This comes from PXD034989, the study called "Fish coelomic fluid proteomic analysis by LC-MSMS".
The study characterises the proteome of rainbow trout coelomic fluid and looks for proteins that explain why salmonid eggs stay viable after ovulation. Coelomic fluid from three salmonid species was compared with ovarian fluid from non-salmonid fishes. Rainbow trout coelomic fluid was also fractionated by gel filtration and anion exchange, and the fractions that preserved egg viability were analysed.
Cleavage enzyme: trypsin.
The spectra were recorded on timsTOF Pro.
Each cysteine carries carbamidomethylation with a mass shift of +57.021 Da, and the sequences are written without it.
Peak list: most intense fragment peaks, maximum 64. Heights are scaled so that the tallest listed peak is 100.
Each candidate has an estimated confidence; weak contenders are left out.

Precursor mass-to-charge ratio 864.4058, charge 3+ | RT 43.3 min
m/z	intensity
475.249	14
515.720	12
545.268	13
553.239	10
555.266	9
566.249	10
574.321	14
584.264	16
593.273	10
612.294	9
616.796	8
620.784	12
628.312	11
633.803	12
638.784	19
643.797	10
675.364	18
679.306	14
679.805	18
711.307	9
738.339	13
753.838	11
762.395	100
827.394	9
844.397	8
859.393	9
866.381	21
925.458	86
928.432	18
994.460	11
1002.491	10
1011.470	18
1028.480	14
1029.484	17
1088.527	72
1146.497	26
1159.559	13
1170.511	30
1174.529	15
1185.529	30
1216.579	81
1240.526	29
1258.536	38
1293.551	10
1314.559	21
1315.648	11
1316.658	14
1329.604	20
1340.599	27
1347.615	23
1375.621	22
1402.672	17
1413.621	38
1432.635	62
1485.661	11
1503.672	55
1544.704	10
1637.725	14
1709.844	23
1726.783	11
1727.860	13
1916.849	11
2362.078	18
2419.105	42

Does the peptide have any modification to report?
No reportable modification.

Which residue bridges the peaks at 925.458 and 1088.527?
Gap 163.069: tyrosine (Y), residue mass 163.063.

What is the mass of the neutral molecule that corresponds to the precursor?
By the relation M = (m/z − 1.00728) × 3, M is 2590.196 Da.

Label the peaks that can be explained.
{"475.249": "y4", "574.321": "y5", "675.364": "y6", "762.395": "y7", "925.458": "y8", "1088.527": "y9", "1159.559": "y10", "1216.579": "y11", "1315.648": "y12", "1402.672": "y13", "2362.078": "y21", "2419.105": "y22", "928.432": "b9", "1029.484": "b10", "1375.621": "b13", "1432.635": "b14", "1503.672": "b15", "1544.704": "y14-H2O", "1011.470": "b10-H2O", "1258.536": "b12-H2O", "679.306": "b13-H2O 2+", "1485.661": "b15-H2O", "1347.615": "a13", "679.805": "b13-H2O 2+ 13C", "1316.658": "y12 13C"}

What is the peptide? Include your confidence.
  TAGPTDKQETCSVGAYYSTVDVNK (0.99)

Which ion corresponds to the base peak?
The peak at m/z 762.395 is assigned to y7, which represents the last 7 residues (STVDVNK), charge 1+.

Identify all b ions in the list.
b9, b10, b13, b14 and b15.

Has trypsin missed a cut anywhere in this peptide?
1 found, after K7.